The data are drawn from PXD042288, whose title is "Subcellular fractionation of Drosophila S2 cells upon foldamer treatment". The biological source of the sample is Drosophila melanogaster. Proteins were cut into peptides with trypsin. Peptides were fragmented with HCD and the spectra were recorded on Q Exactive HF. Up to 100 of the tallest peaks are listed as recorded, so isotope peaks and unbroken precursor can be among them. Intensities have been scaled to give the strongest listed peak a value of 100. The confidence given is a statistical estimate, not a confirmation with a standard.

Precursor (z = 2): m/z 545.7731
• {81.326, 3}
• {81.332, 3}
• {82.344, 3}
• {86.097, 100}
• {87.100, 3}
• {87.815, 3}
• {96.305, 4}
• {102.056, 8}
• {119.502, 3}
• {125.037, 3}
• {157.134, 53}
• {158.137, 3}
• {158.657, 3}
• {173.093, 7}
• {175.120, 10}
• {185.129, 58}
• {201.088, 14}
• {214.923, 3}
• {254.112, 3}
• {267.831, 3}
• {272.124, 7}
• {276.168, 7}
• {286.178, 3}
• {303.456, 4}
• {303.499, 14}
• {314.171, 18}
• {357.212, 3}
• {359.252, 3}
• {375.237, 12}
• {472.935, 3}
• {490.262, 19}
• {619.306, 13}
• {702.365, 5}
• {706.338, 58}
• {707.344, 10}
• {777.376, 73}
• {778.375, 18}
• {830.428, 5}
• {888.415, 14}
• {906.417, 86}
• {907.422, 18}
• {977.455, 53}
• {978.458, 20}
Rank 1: IAEASEDVTR (0.99)
Mods: none
Elemental formula: C44H75N13O19
Calculated mass: 1089.5302 Da
Observed mass: 1089.532 Da
Fragment matches:
y1 +R 175.12
y2 +T 276.17
y3 +V 375.24
y4 +D 490.26
y5 +E 619.31
y6 +S 706.34
y7 +A 777.38
y8 +E 906.42
y9 +A 977.46
b2 +IA 185.13
b3 +E 314.17
y8-H2O 888.42
a2 157.13
a3 286.18
internal-AE-CO 173.09
internal-AE 201.09
internal-AEA-H2O 254.11
internal-AEA 272.12
Imm-L/I 86.10
Imm-E 102.06
Imm-L/I 13C 87.10
a2 13C 158.14
y6 13C 707.34
y7 13C 778.38
y8 13C 907.42
y9 13C 978.46